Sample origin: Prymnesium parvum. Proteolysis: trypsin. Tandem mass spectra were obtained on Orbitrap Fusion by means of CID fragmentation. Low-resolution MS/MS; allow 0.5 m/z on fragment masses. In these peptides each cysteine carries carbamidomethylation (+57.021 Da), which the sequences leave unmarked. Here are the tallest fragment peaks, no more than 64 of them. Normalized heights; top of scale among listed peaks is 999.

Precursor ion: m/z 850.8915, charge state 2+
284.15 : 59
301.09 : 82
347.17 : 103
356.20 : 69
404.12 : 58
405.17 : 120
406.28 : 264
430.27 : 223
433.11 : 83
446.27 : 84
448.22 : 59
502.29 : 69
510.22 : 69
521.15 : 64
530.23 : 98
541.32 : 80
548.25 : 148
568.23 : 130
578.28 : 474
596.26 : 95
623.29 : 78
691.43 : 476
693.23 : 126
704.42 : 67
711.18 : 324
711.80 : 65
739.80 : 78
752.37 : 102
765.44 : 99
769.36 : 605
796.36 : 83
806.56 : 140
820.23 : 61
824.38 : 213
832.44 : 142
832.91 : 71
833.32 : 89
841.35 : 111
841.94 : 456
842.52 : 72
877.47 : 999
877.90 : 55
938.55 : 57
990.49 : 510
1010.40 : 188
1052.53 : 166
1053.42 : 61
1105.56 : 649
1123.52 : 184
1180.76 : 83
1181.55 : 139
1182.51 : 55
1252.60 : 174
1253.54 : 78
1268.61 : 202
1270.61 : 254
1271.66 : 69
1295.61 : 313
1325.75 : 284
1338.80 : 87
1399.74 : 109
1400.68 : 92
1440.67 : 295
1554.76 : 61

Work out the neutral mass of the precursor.
The expression (m/z − 1.00728) × 2 evaluates to 1699.768 Da.

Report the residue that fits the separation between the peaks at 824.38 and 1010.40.
With a residue mass of 186.08, tryptophan (W) matches the gap of 186.02.

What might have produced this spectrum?
YPDGYDIWLGDTSAK
P(correct): 0.99

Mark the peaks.
877.47 = y8, 1105.56 = y10, 769.36 = y14^2+, 990.49 = y9, 691.43 = y7, 578.28 = y6, 841.94 = precursor-18^2+, 711.18 = b6, 1295.61 = b11, 1440.67 = y13, 1325.75 = y12, 406.28 = y4, 430.27 = y8-18^2+, 824.38 = b7, 1268.61 = y11, 1010.40 = b8, 1123.52 = b9, 568.23 = a5, 693.23 = b6-18, 405.17 = a4, 596.26 = b5, 433.11 = b4, 796.36 = a7, 711.80 = y13-18^2+, 521.15 = y5, 1554.76 = b14